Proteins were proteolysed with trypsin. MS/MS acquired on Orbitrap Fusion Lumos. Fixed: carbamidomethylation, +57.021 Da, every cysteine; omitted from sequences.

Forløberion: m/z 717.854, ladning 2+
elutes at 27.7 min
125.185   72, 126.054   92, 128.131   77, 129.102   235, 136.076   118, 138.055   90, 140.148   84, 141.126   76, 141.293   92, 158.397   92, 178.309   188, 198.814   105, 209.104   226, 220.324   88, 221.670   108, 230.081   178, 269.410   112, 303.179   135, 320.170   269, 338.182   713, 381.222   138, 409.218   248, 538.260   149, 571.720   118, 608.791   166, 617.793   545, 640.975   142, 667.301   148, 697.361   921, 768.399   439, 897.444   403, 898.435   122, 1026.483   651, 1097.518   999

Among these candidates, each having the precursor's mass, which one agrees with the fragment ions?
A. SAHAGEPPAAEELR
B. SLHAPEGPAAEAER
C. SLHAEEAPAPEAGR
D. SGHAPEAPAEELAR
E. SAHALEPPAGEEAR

It's C: SLHAEEAPAPEAGR. Matches (b and y ions) = 0 for A, 5 for B, 11 for C, 0 for D and 0 for E.

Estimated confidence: 0.99
Ion assignments: 1097.518 -> y11; 697.361 -> y7; 338.182 -> b3; 1026.483 -> y10; 617.793 -> y12++; 768.399 -> y8; 897.444 -> y9; 320.170 -> b3-H2O; 409.218 -> b4; 209.104 -> HA internal; 608.791 -> y12-H2O++; 538.260 -> b5; 667.301 -> b6; 381.222 -> a4; 303.179 -> y3